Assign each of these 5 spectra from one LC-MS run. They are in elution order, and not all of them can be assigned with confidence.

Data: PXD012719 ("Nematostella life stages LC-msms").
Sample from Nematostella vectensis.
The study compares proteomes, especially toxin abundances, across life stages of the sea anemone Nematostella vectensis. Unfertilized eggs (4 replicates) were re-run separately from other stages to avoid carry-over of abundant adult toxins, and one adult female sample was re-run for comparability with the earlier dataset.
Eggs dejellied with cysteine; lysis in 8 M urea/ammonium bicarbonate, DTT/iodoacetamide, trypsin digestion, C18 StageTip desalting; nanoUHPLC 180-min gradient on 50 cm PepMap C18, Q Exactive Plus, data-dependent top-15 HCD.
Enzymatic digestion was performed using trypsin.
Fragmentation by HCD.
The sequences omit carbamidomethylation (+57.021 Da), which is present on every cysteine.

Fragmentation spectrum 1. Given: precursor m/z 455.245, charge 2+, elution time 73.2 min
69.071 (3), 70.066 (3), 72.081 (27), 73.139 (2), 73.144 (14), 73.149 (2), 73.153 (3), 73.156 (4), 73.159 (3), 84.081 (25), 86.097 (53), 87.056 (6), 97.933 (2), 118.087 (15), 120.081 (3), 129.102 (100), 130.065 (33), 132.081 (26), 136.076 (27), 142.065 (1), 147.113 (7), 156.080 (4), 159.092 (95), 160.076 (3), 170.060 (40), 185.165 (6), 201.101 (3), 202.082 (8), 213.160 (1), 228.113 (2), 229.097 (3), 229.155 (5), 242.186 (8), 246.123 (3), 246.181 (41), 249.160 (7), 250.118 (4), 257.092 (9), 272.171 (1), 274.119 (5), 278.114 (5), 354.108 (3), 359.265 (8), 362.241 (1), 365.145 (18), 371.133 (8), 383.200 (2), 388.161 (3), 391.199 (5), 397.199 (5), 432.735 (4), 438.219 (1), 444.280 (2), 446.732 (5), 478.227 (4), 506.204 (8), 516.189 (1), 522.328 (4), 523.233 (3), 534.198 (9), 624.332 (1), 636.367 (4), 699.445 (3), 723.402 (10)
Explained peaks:
- y1 +K, 147.113
- y2 +V, 246.181
- y3 +L, 359.265
- b3 +LNY, 391.199
- y1-H2O, 129.102
- y2-NH3, 229.155
- b4-NH3, 534.198
- parent-NH3^2+, 446.732
- immonium V, 72.081
- immonium K-NH3, 84.081
- immonium L/I, 86.097
- immonium N, 87.056
- immonium Y, 136.076
Interpretation: LNYCLVK - doubtful

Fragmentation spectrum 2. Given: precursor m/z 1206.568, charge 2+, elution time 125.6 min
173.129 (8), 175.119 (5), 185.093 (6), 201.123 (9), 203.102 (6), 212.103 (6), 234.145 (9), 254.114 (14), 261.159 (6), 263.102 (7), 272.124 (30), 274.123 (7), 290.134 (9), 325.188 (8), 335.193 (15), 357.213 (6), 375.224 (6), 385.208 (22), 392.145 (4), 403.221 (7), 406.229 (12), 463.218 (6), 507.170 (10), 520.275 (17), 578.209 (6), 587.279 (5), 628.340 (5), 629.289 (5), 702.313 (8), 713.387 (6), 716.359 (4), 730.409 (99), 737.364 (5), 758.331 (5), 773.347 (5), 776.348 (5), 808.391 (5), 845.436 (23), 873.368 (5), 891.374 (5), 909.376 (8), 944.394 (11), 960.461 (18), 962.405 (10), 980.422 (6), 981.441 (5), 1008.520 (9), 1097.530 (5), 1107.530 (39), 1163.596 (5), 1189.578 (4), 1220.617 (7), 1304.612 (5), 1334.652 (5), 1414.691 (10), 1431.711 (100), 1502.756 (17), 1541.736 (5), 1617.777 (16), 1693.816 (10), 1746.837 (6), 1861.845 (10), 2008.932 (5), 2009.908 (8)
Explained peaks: nothing assigned
Interpretation: not identified

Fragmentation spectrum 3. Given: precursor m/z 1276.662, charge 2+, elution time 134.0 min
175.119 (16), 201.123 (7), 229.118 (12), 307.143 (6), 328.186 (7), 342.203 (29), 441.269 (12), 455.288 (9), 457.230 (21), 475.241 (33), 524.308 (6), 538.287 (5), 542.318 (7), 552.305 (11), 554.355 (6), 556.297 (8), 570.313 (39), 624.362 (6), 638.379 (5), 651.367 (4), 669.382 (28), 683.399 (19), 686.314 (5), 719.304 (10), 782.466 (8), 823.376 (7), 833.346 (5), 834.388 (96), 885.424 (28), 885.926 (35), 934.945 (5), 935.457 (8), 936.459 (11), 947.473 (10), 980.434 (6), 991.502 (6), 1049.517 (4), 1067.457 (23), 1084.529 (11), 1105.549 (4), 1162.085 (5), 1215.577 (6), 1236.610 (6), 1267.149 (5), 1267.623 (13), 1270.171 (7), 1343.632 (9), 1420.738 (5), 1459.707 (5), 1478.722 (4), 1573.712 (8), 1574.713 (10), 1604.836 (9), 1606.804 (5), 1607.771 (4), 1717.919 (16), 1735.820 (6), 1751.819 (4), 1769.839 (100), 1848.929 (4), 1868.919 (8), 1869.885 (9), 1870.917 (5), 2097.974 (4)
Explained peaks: nothing assigned
Interpretation: no confident match

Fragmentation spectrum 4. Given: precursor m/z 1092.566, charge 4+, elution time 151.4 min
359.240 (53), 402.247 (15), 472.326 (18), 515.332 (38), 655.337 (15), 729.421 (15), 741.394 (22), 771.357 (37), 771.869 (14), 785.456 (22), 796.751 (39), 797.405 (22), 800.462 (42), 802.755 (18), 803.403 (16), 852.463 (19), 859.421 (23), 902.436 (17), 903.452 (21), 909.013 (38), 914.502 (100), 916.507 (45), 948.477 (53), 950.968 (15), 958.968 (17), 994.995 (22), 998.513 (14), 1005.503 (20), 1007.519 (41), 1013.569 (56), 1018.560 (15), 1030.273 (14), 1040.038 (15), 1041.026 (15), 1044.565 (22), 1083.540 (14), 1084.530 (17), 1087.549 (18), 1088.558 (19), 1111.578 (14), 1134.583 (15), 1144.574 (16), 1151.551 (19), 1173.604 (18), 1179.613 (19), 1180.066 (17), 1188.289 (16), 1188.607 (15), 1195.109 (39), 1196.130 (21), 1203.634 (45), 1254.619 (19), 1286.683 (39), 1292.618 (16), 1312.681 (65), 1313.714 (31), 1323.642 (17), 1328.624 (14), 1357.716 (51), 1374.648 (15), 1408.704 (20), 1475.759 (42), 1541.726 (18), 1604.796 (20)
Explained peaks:
- y3 +AIR, 359.240
- y4 +I, 472.326
- y6 +EQ, 729.421
- y7 +A, 800.462
- y15^2+, 803.403
- b7, 655.337
- b14, 1541.726
- b14^2+, 771.357
- b17^2+ +LLQ, 948.477
- b11-NH3, 1151.551
- b20-NH3^2+, 1088.558
- b30-NH3^2+, 1604.796
Interpretation: VGEQAAVIRDEEDELLQLAIQQSLLEYGGGQVDAEQIAIR - tentative

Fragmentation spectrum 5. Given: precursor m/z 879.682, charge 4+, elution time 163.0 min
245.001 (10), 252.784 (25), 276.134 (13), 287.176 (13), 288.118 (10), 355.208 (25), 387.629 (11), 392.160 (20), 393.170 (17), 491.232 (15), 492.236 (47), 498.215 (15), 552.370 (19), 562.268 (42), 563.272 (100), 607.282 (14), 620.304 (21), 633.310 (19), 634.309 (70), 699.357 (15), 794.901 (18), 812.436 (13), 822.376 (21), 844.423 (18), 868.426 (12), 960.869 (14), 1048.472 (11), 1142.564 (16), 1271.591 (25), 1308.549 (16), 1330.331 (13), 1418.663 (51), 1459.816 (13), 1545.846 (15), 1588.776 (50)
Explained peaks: nothing assigned
Interpretation: unassigned